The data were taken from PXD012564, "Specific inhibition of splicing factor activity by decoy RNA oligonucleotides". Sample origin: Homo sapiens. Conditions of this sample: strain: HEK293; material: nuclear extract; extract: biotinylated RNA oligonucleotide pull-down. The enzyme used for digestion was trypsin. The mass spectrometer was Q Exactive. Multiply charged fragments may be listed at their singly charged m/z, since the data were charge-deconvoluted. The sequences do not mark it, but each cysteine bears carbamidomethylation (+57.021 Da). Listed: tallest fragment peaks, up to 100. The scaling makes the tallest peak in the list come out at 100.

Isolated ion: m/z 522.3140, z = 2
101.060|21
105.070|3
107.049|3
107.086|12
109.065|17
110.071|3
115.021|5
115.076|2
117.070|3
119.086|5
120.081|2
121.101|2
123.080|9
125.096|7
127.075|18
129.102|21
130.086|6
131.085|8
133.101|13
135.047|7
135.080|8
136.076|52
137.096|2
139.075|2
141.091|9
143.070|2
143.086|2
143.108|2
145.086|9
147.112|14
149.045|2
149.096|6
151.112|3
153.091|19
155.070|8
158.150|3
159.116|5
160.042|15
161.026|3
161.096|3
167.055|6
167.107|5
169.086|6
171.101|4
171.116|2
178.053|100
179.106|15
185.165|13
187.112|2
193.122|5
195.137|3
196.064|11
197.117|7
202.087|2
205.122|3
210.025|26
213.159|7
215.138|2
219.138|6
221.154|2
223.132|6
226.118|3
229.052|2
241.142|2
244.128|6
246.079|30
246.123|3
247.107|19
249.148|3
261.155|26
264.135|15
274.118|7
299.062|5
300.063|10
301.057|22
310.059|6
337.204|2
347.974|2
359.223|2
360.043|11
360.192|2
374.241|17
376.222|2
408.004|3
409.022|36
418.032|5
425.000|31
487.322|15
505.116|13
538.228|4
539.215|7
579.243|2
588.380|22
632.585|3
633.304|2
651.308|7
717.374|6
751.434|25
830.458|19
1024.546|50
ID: KNQVSILNK [90%]
Modified residues: none | Theoretical neutral mass: 1042.6135 Da | Share of listed intensity explained: 11% | Bonds covered: 4 of 8 | Protein's organism: Homo sapiens
Fragment matches:
y1-H2O	129.102
y1-NH3	130.086
y1	147.112
b2-NH3	226.118
y2-NH3	244.128
y2	261.155
y3	374.241
y4	487.322